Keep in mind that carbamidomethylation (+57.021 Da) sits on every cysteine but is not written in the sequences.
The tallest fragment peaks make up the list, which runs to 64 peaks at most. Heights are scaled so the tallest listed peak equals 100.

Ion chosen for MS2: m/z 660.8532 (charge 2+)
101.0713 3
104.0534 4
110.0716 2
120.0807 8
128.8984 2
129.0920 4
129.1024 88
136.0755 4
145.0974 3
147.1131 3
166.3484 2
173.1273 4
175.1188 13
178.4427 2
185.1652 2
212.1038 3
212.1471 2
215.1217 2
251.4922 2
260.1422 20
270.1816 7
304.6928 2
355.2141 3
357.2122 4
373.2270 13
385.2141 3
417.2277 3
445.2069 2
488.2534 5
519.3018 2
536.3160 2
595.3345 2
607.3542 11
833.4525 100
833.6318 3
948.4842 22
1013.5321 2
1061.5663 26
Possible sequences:
- MKIDPEAFITR (near certain)
Mods: none
Molecular formula: C59H97N15O17S
Error: +0.8 ppm
Matched intensity: 63%
Cleavages seen: 7 of 10
Organism: Homo sapiens
Order not fixed by the main ion series: P5-E6, F8-T10
Peak annotations: [(833.4525, "y7"), (1061.5663, "y9"), (948.4842, "y8"), (260.1422, "b2"), (373.2270, "b3"), (175.1188, "y1"), (607.3542, "y5"), (120.0807, "imm(F)"), (488.2534, "b4"), (104.0534, "imm(M)"), (357.2122, "internal KID"), (417.2277, "y7^2"), (355.2141, "b3-H2O"), (445.2069, "internal PEAF"), (519.3018, "y4-NH3"), (536.3160, "y4"), (595.3345, "y10^2")]

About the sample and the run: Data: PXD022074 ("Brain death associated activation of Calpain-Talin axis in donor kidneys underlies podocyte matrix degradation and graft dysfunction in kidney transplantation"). Sample organism: Homo sapiens. Recorded for this sample: run type: fraction series; material: kidney cortex biopsy, pooled; fraction: gel slice 04. The protein sample was treated with trypsin for digestion. For these measurements the instrument was Q Exactive HF.